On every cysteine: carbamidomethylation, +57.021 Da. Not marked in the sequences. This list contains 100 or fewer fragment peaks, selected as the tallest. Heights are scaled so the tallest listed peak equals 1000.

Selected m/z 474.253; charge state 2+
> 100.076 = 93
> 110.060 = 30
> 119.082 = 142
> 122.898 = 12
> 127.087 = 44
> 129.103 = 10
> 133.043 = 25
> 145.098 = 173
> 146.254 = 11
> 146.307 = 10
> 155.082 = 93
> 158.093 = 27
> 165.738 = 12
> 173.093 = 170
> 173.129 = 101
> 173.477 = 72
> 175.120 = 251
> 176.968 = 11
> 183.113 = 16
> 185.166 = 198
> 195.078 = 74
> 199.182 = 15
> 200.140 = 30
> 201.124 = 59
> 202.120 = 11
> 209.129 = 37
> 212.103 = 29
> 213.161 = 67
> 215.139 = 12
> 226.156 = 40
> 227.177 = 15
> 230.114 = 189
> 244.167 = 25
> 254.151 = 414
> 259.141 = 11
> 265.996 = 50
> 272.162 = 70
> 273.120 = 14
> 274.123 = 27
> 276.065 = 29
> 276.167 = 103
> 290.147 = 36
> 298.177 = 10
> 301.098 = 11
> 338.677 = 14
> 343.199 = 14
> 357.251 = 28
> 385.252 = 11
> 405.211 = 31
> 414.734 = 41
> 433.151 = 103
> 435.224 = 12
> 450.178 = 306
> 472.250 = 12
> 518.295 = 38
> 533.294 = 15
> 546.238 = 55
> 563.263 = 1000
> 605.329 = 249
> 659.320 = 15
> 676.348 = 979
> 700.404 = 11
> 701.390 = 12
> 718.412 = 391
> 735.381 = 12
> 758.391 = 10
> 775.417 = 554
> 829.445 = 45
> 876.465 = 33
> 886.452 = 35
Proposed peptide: ATVILCDR (99%)
Mods: only the fixed ones
Calculated mass: 946.4906 Da
Organism: Nitratidesulfovibrio vulgaris
Peak assignments: 175.120 = y1, 290.147 = y2, 450.178 = y3, 563.263 = y4, 676.348 = y5, 338.677 = y5(2+), 775.417 = y6, 876.465 = y7, 173.093 = b2, 272.162 = b3, 158.093 = y1-NH3, 273.120 = y2-NH3, 433.151 = y3-NH3, 546.238 = y4-NH3, 659.320 = y5-NH3, 758.391 = y6-NH3, 155.082 = b2-H2O, 254.151 = b3-H2O, 145.098 = a2, 244.167 = a3, 173.129 = internal TV-CO, 183.113 = internal TV-H2O, 185.166 = internal VI-CO, 199.182 = internal IL-CO, 201.124 = internal TV, 213.161 = internal VI, 227.177 = internal IL, 274.123 = internal LC, 276.065 = internal CD, 133.043 = Imm-C(cam)

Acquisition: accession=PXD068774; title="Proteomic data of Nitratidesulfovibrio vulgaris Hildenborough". Taxon: Nitratidesulfovibrio vulgaris str. Hildenborough. Conditions of this sample: strain: Hildenborough DSM 644; material: whole cell pellet; treatment: no sulfamethoxazole; dose: 0 µM; medium: hydrogen, acetate, sulfate; time: day 31, late stationary phase; extract: tryptic digest of crude extract. Proteins were subjected to digestion with trypsin. The instrument was Orbitrap Fusion, and the fragmentation method was HCD.